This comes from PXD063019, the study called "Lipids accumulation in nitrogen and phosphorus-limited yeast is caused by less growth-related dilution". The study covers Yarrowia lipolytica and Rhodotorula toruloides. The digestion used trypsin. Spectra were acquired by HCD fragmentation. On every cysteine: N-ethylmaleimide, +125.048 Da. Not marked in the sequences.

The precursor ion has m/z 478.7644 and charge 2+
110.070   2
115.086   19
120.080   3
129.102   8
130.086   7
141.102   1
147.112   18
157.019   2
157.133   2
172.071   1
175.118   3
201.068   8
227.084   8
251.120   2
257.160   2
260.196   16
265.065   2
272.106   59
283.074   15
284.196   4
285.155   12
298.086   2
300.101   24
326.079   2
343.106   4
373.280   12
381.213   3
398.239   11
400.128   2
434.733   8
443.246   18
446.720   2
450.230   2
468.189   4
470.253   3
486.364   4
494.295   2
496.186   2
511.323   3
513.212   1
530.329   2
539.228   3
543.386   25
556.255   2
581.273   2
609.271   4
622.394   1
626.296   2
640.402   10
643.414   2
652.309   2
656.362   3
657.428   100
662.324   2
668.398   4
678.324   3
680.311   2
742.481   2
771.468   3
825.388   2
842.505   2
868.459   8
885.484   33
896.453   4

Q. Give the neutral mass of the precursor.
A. 955.514 Da, found by subtracting 1.00728 from the m/z and multiplying the difference by 2.

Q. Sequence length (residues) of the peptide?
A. It contains 8 residues.

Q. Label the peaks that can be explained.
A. 129.102 = y1-H2O | 130.086 = y1-NH3 | 147.112 = y1 | 172.071 = int. NG | 260.196 = y2 | 272.106 = a2 | 284.196 = int. GLL | 285.155 = int. NGL | 300.101 = b2 | 343.106 = int. CN | 373.280 = y3 | 398.239 = int. NGLL | 400.128 = int. CNG | 434.733 = y7-NH3^2+ | 443.246 = y7^2+ | 470.253 = parent-NH3^2+ | 486.364 = y4 | 513.212 = int. CNGL | 543.386 = y5 | 640.402 = y6-NH3 | 657.428 = y6 | 680.311 = b6-NH3 | 868.459 = y7-NH3 | 885.484 = y7

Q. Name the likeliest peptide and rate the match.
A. ACNGLLLK (prob. 99%)

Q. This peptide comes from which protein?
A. phosphopyruvate hydratase (AAT19DRAFT_9037, A0A2T0AIZ8, Rhodotorula toruloides), residues 365 to 372 (not unique: other genes encoding it, 3).